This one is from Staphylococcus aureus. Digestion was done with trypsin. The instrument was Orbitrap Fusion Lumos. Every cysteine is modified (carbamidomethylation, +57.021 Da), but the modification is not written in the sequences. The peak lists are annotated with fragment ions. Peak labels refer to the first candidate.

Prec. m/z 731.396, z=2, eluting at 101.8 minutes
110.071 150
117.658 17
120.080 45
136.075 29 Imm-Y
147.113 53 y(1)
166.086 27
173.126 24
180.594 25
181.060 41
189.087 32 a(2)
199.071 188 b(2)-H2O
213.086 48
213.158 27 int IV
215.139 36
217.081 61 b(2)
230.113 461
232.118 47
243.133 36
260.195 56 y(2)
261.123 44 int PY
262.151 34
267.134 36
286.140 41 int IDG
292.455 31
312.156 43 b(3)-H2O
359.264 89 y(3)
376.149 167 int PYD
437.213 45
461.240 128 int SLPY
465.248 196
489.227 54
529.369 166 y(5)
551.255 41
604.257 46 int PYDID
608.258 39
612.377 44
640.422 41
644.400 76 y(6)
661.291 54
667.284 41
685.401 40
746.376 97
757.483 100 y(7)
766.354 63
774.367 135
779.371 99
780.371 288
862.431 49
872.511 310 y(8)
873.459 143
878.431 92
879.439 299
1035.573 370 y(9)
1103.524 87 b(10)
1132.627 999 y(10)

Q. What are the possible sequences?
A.
#1 ESLPYDIDGIVIK (99%)

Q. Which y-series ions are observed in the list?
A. y1, y2, y3, y5, y6, y7, y8, y9 and y10.

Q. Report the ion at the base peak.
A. At m/z 1132.627 the ion is y(10), which denotes the last 10 residues (PYDIDGIVIK), charge 1+.